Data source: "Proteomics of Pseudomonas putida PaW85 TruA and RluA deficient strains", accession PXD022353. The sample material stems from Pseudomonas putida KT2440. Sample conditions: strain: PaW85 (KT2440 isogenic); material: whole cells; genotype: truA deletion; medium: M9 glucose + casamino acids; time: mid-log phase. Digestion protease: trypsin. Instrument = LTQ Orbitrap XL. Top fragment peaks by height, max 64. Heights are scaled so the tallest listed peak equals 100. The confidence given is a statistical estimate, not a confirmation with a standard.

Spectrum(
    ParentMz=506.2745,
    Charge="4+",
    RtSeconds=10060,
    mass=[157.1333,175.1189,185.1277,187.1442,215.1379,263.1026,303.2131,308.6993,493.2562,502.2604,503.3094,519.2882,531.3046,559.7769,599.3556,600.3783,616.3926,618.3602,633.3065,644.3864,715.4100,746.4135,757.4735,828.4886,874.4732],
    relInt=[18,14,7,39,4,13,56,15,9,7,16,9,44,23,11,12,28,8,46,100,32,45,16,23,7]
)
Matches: {"GRFGLLIFDEQGAVTDKR": "fairly confident, 85%", "GRFGLLLFDEQGAVTDKR": "doubtful, 15%"}
Mass alone cannot separate the I and L versions.
Formula: C90H144N26O27 | Share of listed intensity explained: 73% | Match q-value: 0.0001 | From protein: Cupin fold metalloprotein WbuC cupin domain-containing protein (PP_0748, Q88PV0) | Protein's organism: Pseudomonas putida | Precursor neutral mass: 2021.069 Da | Order not fixed by the main ion series: G1-L5, G12-A13, T15-D16
What each peak is (top candidate):
mz,ion
644.3864,b6
303.2131,y2
633.3065,y11 2+
746.4135,y7
531.3046,b5
616.3926,a6
559.7769,y10 2+
757.4735,b7
503.3094,a5
175.1189,y1
263.1026,FD internal
519.2882,y4
493.2562,y9-H2O 2+
618.3602,y5
874.4732,y8
502.2604,y9 2+